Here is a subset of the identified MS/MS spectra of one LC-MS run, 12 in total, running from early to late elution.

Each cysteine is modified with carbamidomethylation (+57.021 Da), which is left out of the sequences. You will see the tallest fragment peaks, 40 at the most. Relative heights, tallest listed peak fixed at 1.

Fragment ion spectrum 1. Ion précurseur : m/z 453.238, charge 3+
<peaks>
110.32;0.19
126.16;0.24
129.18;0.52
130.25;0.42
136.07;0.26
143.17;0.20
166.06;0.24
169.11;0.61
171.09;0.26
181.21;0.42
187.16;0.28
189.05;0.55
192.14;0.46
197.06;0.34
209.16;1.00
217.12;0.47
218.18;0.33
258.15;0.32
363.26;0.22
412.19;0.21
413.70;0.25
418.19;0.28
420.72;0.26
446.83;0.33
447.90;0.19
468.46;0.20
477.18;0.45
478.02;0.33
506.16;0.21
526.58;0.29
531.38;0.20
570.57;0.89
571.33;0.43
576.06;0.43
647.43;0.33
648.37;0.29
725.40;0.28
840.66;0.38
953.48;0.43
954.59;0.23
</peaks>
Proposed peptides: {"AHPVIDGHADVAR": 0.99}
Peak annotations: 110.32: immonium H | 181.21: a2 | 209.16: b2 | 363.26: y7²⁺ | 412.19: y8-NH3²⁺ or y8-H2O²⁺ | 420.72: y8²⁺ | 468.46: y9-H2O²⁺ | 477.18: y9²⁺ | 526.58: y10²⁺ | 531.38: y5 | 725.40: y7 | 840.66: y8 | 953.48: y9 | 954.59: y9+i

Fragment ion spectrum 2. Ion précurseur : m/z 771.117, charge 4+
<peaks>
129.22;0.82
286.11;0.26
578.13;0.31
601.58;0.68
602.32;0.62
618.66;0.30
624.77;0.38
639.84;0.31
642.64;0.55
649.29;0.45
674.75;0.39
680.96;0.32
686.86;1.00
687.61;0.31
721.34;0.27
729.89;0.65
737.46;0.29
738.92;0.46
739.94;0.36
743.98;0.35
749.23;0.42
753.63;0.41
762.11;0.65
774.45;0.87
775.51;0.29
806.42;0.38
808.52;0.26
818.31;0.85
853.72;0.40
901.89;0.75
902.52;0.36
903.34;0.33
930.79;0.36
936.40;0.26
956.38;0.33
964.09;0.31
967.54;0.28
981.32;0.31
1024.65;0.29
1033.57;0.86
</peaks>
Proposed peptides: {"SKPEAEPDLGPTGPASAEGEKPGPQSGGYDR": 0.90}
Peak annotations: 686.86: y21³⁺ | 721.34: b7-H2O | 737.46: y23-H2O³⁺ | 774.45: y15²⁺ | 818.31: y16²⁺ | 853.72: y17²⁺ | 901.89: y18²⁺ | 930.79: y19²⁺ | 936.40: y9 | 956.38: y29³⁺ | 967.54: b9 | 981.32: y20²⁺ | 1024.65: b10 | 1033.57: y10

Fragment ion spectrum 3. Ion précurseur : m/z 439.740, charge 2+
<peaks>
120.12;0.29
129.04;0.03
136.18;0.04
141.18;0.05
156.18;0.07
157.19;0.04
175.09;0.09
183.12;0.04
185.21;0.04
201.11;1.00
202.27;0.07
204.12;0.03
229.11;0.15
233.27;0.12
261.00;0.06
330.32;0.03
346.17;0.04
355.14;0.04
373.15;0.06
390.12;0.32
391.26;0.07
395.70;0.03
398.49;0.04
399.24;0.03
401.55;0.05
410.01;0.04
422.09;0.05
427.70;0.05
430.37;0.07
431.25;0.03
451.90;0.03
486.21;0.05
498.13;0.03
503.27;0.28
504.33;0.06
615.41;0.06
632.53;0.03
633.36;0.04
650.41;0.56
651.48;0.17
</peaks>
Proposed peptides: {"DIFLTNR": 0.95}
Peak annotations: 120.12: immonium F | 175.09: y1 | 201.11: a2 | 229.11: b2 | 390.12: y3 | 391.26: y3+i | 486.21: y4-NH3 | 503.27: y4 | 504.33: y4+i | 633.36: y5-NH3 | 650.41: y5 | 651.48: y5+i

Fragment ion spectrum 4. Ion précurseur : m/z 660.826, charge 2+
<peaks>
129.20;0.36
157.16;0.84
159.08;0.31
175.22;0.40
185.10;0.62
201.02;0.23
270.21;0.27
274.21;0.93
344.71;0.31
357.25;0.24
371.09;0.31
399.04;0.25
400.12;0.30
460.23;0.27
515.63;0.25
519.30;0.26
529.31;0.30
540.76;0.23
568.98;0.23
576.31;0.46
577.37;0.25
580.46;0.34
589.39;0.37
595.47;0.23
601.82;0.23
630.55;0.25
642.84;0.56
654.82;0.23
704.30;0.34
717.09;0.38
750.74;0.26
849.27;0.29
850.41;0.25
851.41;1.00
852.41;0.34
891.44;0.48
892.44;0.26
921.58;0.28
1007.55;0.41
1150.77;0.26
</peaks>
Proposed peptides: {"LAEGVFDEADVR": 0.99}
Peak annotations: 157.16: a2 | 175.22: y1 | 185.10: b2 | 274.21: y2 | 371.09: b4 | 460.23: y4 | 568.98: y10²⁺ | 589.39: y5 | 595.47: y11-H2O²⁺ | 704.30: y6 | 851.41: y7 | 852.41: y7+i | 1007.55: y9

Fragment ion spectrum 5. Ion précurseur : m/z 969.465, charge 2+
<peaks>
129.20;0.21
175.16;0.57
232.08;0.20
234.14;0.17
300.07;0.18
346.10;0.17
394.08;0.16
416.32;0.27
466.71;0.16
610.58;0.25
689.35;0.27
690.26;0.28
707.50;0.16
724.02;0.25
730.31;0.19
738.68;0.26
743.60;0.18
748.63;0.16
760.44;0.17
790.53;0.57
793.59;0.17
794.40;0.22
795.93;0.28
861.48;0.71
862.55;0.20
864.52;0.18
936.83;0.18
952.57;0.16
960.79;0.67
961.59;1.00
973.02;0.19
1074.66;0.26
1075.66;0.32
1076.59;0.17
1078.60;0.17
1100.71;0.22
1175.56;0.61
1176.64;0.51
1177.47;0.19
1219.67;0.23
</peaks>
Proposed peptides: {"WFEDGKTNVALNCIDR": 0.90}
Peak annotations: 175.16: y1 | 738.68: y13²⁺ | 790.53: y6 | 861.48: y7 | 862.55: y7+i | 864.52: b7 | 960.79: prec-H2O²⁺ | 1074.66: y9 | 1175.56: y10 | 1176.64: y10+i

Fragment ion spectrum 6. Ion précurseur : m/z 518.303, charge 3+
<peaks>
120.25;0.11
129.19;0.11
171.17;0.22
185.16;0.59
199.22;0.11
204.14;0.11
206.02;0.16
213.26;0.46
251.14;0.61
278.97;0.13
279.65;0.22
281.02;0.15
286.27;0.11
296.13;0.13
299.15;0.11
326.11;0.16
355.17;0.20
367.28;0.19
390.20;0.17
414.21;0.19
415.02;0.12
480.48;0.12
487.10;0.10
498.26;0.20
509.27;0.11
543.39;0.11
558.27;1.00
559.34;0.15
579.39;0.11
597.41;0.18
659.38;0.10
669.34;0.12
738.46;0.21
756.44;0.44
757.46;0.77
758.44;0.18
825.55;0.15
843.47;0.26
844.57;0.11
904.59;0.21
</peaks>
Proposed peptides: {"LVLVTAISPTPAGEGK": 0.99}
Peak annotations: 129.19: y1-H2O | 185.16: a2 | 204.14: y2 | 213.26: b2 | 279.65: y6²⁺ | 326.11: b3 | 390.20: y4 | 498.26: b10²⁺ | 558.27: y6 | 559.34: y6+i | 579.39: b6-H2O | 597.41: b6 | 659.38: y7 | 756.44: y8 | 843.47: y9 | 844.57: y9+i

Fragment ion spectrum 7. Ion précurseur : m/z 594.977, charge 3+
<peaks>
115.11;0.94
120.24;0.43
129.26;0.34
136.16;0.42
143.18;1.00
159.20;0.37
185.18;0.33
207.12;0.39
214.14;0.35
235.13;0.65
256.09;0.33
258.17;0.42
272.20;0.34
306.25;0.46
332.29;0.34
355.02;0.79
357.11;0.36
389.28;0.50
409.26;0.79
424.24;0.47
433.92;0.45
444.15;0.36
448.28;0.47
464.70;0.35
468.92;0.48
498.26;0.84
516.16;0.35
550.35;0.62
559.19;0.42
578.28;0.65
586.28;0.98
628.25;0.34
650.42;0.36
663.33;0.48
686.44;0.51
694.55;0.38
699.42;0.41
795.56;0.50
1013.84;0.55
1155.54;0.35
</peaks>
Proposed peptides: {"AAEGLSVAAFATGLDHPR": 0.99}
Peak annotations: 115.11: a2 | 120.24: immonium F | 143.18: b2 | 272.20: y2 or b3 | 409.26: y3 | 433.92: y8²⁺ | 448.28: y13³⁺ | 578.28: y11²⁺ | 628.25: y12²⁺ | 694.55: y6 | 699.42: b8 | 795.56: y7 | 1155.54: y11

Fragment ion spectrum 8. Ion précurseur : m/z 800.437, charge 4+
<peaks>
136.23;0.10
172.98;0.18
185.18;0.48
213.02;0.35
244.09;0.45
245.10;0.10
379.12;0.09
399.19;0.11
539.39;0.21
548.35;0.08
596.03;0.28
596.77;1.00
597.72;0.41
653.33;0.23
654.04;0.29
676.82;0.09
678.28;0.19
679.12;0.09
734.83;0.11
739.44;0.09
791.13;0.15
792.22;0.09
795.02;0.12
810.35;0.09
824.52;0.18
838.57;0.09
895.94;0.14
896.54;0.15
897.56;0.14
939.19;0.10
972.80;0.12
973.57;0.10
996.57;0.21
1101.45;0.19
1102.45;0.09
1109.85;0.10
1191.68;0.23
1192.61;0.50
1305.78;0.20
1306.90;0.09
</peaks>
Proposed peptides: {"VIAGESVDVKPGNAAPIGSMPVGTIVHNVELK": 0.90}
Peak annotations: 185.18: a2 | 213.02: b2 | 539.39: b6-H2O or b11-H2O²⁺ | 548.35: b11²⁺ | 653.33: y12²⁺ | 739.44: y6 | 791.13: y15²⁺ | 810.35: y24³⁺ or b17²⁺ | 838.57: y7 or b18²⁺ | 895.94: y17²⁺ | 972.80: y29³⁺ | 1101.45: y22²⁺ | 1109.85: y10 | 1191.68: y11-NH3 | 1305.78: y12 | 1306.90: y12+i

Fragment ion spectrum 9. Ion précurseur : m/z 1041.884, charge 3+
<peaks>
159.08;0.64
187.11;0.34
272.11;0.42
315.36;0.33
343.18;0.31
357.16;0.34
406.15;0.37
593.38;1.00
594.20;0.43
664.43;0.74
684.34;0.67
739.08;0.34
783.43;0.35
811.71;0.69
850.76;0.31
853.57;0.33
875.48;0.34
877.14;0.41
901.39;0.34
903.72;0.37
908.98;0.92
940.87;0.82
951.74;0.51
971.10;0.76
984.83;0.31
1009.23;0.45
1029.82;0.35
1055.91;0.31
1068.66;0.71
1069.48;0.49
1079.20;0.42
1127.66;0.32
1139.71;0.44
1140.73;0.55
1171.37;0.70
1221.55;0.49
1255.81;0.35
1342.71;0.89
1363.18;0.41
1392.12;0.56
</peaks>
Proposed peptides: {"AAEAVEIVSVVGEKDLSTSVAGAEFAPHLAR": 0.90}
Peak annotations: 272.11: b3 | 343.18: b4 | 593.38: y5 | 594.20: y5+i | 664.43: y6 | 684.34: b7 | 783.43: b8 | 811.71: y7 | 951.74: y28³⁺ | 1068.66: y10 or b11 | 1127.66: y22²⁺ | 1139.71: y11 | 1171.37: y23²⁺

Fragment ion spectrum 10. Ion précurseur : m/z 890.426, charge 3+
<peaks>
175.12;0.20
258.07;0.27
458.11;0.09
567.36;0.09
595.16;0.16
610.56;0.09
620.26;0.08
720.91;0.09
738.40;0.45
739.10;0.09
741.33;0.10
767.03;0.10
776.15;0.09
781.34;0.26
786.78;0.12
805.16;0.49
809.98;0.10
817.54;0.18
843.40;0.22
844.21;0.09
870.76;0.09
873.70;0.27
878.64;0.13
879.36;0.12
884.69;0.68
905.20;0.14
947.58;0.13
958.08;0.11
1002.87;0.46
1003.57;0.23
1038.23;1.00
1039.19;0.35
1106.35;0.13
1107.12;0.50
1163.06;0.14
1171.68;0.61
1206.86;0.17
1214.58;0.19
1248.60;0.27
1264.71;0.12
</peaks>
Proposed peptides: {"AADAEHAEELSAFLEGRLPEGWDR": 0.90}
Peak annotations: 175.12: y1 | 258.07: b3 | 458.11: b5 | 595.16: b6 | 741.33: y6-H2O | 781.34: y20³⁺ | 805.16: y21³⁺ | 843.40: y22³⁺ | 873.70: y15²⁺ | 884.69: prec-H2O³⁺ | 1002.87: y17²⁺ | 1038.23: y18²⁺ | 1106.35: y19²⁺ or b11-H2O | 1206.86: y21²⁺ | 1214.58: y10

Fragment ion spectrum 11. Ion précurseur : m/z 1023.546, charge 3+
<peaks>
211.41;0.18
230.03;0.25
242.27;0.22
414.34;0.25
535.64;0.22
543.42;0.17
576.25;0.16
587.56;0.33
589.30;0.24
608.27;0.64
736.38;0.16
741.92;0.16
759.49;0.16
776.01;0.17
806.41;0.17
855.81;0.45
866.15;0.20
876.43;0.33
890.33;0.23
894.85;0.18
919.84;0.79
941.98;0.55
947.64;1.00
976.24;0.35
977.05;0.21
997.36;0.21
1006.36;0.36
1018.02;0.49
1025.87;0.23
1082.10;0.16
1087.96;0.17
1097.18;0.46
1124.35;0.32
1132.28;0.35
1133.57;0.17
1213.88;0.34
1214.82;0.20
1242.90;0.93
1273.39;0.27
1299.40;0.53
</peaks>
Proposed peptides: {"TQQDLGYAQLLKPLIGDPLKATDADIDR": 0.90}
Peak annotations: 230.03: b2 | 589.30: y5 | 806.41: b7 | 855.81: y16²⁺ | 866.15: y24³⁺ | 876.43: y8 | 919.84: y17²⁺ | 947.64: y26³⁺ | 976.24: y18²⁺ | 1132.28: y21²⁺ | 1213.88: y22²⁺

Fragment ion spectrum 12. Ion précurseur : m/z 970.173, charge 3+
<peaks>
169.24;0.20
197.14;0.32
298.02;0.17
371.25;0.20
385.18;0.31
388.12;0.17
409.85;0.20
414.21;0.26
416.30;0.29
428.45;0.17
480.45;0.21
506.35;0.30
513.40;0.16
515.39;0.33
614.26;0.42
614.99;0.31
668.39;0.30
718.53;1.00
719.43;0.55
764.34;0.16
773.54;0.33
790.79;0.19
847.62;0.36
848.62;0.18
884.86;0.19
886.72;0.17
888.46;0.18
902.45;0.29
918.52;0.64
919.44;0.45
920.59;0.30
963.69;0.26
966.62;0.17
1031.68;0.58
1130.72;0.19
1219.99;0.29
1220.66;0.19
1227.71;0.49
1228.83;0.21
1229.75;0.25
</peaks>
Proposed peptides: {"VSDAAAWWQVVNGPVTPVIAEPDFIAR": 0.90}
Peak annotations: 169.24: b2-H2O | 416.30: a5 | 506.35: y4 | 515.39: b6 | 718.53: y6 | 719.43: y6+i | 847.62: y7 | 918.52: y8 | 919.44: y8+i | 1031.68: y9 | 1130.72: y10 | 1227.71: y11 | 1228.83: y11+i

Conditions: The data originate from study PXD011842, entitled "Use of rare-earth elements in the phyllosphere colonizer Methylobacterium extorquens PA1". Species sampled: Methylorubrum extorquens PA1. Peptides were produced with trypsin as the protease. Acquired on Orbitrap Fusion with HCD. Fragment masses are of low resolution, good to about 0.5 m/z.